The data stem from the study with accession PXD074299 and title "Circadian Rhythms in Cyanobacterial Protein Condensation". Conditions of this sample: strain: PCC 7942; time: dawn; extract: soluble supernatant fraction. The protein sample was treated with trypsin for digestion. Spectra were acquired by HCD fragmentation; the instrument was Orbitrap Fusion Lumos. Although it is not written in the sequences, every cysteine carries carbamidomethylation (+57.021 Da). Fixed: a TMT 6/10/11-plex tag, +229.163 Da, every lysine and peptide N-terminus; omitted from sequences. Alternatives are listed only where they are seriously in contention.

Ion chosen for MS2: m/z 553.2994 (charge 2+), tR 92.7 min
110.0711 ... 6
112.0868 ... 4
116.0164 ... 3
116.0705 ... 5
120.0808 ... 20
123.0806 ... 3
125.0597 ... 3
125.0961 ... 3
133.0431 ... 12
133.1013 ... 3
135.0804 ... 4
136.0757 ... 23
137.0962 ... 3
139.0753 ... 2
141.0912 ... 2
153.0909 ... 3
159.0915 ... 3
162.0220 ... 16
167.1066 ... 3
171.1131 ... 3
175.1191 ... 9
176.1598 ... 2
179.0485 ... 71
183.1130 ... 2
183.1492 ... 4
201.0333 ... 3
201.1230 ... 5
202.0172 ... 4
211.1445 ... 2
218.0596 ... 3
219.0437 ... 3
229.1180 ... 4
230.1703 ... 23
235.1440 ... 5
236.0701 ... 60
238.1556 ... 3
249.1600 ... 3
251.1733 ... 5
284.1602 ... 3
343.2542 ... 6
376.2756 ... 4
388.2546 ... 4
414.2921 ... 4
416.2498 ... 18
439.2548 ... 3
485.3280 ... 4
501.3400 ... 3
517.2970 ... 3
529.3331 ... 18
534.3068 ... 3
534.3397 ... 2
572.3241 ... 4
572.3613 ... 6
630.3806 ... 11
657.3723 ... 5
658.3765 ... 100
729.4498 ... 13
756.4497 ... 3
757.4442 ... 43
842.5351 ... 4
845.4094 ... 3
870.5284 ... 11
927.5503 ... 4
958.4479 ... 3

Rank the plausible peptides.
WLEVLGC
Reliability: 0.99
Close rivals: n/a

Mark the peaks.
y1 = 179.05, y2 = 236.07, b1 = 416.25, b2 = 529.33, b3 = 658.38, b4 = 757.44, b5 = 870.53, b6 = 927.55, y2-H2O = 218.06, a1 = 388.25, a2 = 501.34, a3 = 630.38, a4 = 729.45, a5 = 842.54, int LG = 171.11, int EV-CO = 201.12, int EV = 229.12, imm(C(cam)) = 133.04, imm(W) = 159.09, cleaved tag = 230.17